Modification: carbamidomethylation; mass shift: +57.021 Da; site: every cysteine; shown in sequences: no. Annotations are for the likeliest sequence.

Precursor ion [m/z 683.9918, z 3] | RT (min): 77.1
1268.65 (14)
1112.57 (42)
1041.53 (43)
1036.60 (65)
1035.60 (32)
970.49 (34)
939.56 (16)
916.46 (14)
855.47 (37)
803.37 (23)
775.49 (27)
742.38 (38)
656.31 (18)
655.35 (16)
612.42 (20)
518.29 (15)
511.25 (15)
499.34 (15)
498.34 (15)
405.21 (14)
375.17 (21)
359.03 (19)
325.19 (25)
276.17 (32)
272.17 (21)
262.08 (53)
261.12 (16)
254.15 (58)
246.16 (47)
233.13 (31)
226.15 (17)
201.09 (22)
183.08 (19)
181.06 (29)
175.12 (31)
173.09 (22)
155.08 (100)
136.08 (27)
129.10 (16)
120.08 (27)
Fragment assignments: 120.08 -> F immonium; 175.12 -> y1+; 246.16 -> y2+; 262.08 -> b2+; 375.17 -> b3+; 656.31 -> y6+; 803.37 -> y7+; 916.46 -> y8+
Possible peptides:
#1 NM[Oxidation]LLVMDTAEIFHSADAR [good, 90%]
Precursor mass error: -6.0 ppm
Share of listed intensity explained: 20%
Bonds covered: 7 of 17
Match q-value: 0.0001
Source protein: Golgi-specific brefeldin A-resistance guanine nucleotide exchange factor 1 (Gbf1, Q6DFZ1)
Location: 1675-1692
Taxon: Mus musculus
Order taken from the database: N1-M2, L4-E10, H13-D16

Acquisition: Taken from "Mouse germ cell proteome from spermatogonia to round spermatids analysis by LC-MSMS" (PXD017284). Taxon: Mus musculus. Proteolysis was carried out with trypsin. The measurements used Q Exactive HF as the mass spectrometer and HCD for fragmentation.